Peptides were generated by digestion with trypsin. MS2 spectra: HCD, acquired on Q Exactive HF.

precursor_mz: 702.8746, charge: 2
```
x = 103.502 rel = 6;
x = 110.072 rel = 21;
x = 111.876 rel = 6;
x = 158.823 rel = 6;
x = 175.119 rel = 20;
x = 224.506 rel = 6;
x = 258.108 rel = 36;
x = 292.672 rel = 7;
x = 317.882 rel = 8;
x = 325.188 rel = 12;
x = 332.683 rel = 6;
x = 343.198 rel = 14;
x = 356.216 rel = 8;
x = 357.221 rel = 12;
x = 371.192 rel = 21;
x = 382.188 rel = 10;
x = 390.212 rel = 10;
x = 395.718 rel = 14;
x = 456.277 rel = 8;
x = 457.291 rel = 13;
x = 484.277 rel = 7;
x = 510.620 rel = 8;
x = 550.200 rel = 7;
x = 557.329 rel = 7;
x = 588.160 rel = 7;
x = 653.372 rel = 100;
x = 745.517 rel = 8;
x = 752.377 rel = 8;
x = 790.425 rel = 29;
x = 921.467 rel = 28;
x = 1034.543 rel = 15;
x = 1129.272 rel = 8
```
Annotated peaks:
y1 +R 175.119
y6 653.372
y7 +H 790.425
y7^2 395.718
y8 +M 921.467
y9 +I 1034.543
b3 +EGA 258.108
b4 +I 371.192
b5 +I 484.277
b7 +MH 752.377
a4 343.198
a5 456.277
internal IMH 382.188
imm. H 110.072
Call: EGAIIMHPAPVNR - 0.99
Chemical formula: C61H101N19O17S | Error: +0.2 ppm | Share of listed intensity explained: 69% | Backbone bonds with an ion: 6 of 12